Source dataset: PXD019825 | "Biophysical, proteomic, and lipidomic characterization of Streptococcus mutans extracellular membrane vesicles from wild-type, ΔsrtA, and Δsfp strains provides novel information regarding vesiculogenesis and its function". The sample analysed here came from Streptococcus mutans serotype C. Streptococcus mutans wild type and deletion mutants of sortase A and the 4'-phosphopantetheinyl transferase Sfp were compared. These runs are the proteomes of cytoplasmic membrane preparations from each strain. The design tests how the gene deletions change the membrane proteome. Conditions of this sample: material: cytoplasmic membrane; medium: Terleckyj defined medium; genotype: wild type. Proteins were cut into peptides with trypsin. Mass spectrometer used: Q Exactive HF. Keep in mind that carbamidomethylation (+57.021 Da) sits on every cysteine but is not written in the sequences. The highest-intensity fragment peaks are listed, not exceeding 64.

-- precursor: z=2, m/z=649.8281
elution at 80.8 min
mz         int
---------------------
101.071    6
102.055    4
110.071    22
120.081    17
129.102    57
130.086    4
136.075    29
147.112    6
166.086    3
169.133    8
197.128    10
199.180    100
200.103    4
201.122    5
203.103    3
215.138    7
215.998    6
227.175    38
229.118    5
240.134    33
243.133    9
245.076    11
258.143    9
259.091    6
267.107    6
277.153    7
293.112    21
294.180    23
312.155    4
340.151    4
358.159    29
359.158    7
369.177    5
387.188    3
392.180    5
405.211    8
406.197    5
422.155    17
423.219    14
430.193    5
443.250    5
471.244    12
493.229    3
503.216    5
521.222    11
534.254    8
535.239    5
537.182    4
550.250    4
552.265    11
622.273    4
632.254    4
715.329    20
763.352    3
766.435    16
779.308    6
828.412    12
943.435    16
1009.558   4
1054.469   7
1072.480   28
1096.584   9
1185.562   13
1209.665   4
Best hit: ILEDIYEEKF
Conf.: very high, 99%
Mods: none; Formula: C61H91N11O20; Precursor error: -2.0 ppm; Share of listed intensity explained: 73%; Backbone bonds with an ion: 9 of 9; Stretches of unproven order: none
Fragment assignments:
| m/z | ion |
|---|---|
| 102.055 | E immonium |
| 120.081 | F immonium |
| 136.075 | Y immonium |
| 166.086 | y(1) |
| 199.180 | a(2) |
| 201.122 | DI-CO internal |
| 215.138 | LE-CO internal |
| 227.175 | b(2) |
| 229.118 | DI internal |
| 240.134 | EK-H2O internal |
| 243.133 | LE internal |
| 245.076 | ED internal |
| 258.143 | EK internal |
| 259.091 | EE internal |
| 277.153 | y(2)-NH3 |
| 293.112 | YE internal |
| 294.180 | y(2) |
| 340.151 | LED-H2O internal |
| 358.159 | LED internal |
| 369.177 | EEK-H2O internal |
| 387.188 | EEK internal |
| 392.180 | DIY internal |
| 405.211 | y(3)-H2O |
| 406.197 | y(3)-NH3 |
| 422.155 | YEE internal |
| 423.219 | y(3) |
| 443.250 | a(4) |
| 471.244 | b(4) |
| 521.222 | EDIY internal |
| 534.254 | y(4)-H2O |
| 535.239 | y(4)-NH3 |
| 550.250 | YEEK internal |
| 552.265 | y(4) |
| 715.329 | y(5) |
| 828.412 | y(6) |
| 943.435 | y(7) |
| 1054.469 | y(8)-H2O |
| 1072.480 | y(8) |
| 1185.562 | y(9) |